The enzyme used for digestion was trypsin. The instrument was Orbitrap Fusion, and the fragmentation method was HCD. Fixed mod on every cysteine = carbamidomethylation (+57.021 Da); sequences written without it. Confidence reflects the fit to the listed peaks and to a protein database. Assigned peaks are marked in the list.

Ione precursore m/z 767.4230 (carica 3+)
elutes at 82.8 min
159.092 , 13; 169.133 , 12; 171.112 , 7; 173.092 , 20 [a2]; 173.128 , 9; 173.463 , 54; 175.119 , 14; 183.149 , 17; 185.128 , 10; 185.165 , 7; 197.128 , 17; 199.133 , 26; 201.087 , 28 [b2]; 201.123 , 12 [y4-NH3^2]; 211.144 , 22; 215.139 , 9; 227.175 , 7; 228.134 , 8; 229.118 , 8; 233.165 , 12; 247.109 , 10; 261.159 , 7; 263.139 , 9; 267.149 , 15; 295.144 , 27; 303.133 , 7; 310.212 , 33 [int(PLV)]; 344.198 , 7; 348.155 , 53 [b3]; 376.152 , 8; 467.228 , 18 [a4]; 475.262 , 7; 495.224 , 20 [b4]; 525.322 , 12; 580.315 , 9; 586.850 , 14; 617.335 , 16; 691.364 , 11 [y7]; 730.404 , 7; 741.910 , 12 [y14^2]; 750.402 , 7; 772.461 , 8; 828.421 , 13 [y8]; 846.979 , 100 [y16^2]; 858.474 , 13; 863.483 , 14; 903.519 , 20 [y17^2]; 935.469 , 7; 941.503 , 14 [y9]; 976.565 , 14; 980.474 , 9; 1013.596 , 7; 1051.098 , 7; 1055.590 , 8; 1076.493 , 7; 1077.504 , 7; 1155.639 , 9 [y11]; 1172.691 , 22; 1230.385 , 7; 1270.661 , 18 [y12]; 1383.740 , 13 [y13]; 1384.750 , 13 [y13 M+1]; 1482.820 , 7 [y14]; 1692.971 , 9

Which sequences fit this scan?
{"AEFFIPLVIDTLIHSGEATVK": "firm, 99%"}

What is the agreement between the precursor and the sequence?
We calculate m/z 767.4227, so the error is +0.3 ppm.

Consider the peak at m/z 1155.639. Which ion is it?
m/z 1155.639 = y11; the last 11 residues (TLIHSGEATVK), charge 1+.

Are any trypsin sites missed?
None were missed.

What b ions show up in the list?
b2, b3 and b4.